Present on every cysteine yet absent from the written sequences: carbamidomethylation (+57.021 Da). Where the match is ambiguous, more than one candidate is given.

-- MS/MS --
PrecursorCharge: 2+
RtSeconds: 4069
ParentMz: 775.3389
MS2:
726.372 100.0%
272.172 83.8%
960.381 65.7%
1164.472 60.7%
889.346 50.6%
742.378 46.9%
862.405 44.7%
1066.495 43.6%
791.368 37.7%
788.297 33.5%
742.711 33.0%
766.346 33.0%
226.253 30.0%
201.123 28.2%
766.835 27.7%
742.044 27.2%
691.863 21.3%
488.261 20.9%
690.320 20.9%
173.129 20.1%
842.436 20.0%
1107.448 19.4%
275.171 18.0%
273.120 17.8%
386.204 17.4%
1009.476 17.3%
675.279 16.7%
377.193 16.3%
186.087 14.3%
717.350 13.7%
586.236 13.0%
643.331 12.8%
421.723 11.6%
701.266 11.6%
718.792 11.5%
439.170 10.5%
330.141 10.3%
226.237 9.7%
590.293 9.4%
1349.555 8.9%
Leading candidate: ISGQGFATSDFS[Phospho]PR
Reliability: confident
Competing matches: n/a
PTMs: phosphorylation on S12
Chemical formula: C64H97N18O25P
Theoretical neutral mass: 1548.6610 Da
Backbone bonds with an ion: 11 of 13
Order taken from the database: G3-Q4, P13-R14
Peaks accounted for: y2 (272.17), y3 (439.17), y4 (586.24), y5 (701.27), y6 (788.30), y7 (889.35), y8 (960.38), y9 (1107.45), y10 (1164.47), y12 (1349.56), y12++ (675.28), y13++ (718.79), b2 (201.12), b4 (386.20), b6 (590.29), y4-H3PO4 (488.26), y6-H3PO4 (690.32), y7-H3PO4 (791.37), y8-H3PO4 (862.41), y9-H3PO4 (1009.48), y10-H3PO4 (1066.50), a2 (173.13), internal GQ (186.09), internal SGQ (273.12), internal SGQG (330.14)

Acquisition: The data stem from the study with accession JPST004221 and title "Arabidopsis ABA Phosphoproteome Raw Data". Sample source (organism): Arabidopsis thaliana. Experimental condition: strain: Col-0; genotype: wild type; material: root; treatment: abscisic acid (ABA); dose: 50 µM; time: 0 min; extract: phosphopeptide enrichment (HAMMOC). Peptides were produced with trypsin as the protease. Fragmentation by HCD; spectra measured on Q Exactive.